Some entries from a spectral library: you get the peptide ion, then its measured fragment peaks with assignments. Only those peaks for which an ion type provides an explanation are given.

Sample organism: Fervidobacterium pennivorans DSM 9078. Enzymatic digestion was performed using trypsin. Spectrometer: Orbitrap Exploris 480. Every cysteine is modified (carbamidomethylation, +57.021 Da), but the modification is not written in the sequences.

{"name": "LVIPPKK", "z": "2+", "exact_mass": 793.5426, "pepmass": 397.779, "moz": [129.102,130.087,147.113,185.165,213.160,235.161,372.261,451.301,469.313,582.398], "RelativeIntensity": [100,11,19,75,52,7,16,5,84,28], "ann": ["y1-H2O","y1-NH3","y1","a2","b2","y4++","y3","y4-H2O","y4","y5"]}
Reliability: good